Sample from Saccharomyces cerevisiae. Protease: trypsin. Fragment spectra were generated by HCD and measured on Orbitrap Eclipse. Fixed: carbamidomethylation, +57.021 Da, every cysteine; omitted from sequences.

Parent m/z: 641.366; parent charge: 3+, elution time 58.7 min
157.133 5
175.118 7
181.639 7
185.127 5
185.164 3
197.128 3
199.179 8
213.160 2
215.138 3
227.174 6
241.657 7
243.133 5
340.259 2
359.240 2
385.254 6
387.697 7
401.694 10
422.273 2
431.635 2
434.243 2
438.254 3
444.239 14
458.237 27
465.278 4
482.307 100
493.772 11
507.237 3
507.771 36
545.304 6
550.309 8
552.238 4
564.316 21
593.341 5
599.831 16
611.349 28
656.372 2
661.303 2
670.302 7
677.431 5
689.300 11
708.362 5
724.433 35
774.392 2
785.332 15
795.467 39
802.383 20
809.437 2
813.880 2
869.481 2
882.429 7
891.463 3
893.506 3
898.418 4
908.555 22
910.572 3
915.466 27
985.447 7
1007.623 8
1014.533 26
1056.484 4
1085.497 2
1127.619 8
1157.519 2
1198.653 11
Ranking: {"ADDIHHLLVLAIEPPLR": "99%"}
Molecular formula: C88H144N24O24; Matched intensity: 76%; Bond coverage: 11 of 16; Organism: Saccharomyces cerevisiae; Neutral mass: 1921.076 Da; Residues the ladder does not order: A1-H5, P15-L16
Matched peaks:
157.133 5 internal LA-CO
175.118 7 y1
181.639 7 none
185.127 5 internal LA
185.164 3 internal LV-CO
197.128 3 none
199.179 8 none
213.160 2 internal LV
215.138 3 internal IE-CO
227.174 6 none
241.657 7 y4 2+
243.133 5 internal IE
340.259 2 none
359.240 2 none
385.254 6 y3
387.697 7 none
401.694 10 b7 2+
422.273 2 none
431.635 2 none
434.243 2 none
438.254 3 none
444.239 14 none
458.237 27 b8 2+
465.278 4 y4-NH3
482.307 100 y4
493.772 11 none
507.237 3 none
507.771 36 b9 2+
545.304 6 none
550.309 8 none
552.238 4 b5
564.316 21 b10 2+
593.341 5 y5-H2O
599.831 16 b11 2+
611.349 28 y5
656.372 2 b12 2+
661.303 2 a6
670.302 7 none
677.431 5 none
689.300 11 b6
708.362 5 none
724.433 35 y6
774.392 2 a7
785.332 15 none
795.467 39 y7
802.383 20 b7
809.437 2 none
813.880 2 none
869.481 2 none
882.429 7 none
891.463 3 none
893.506 3 none
898.418 4 none
908.555 22 y8
910.572 3 none
915.466 27 b8
985.447 7 none
1007.623 8 y9
1014.533 26 b9
1056.484 4 none
1085.497 2 none
1127.619 8 b10
1157.519 2 none
1198.653 11 b11
Apparently also in the isolation window: IILLDEATASIDYSSDAK (3+, m/z 642.33): b2 227.174, b3 340.259, y5 507.237, y6 670.302, y7 785.332, y8 898.418, y9 985.447, y10 1056.484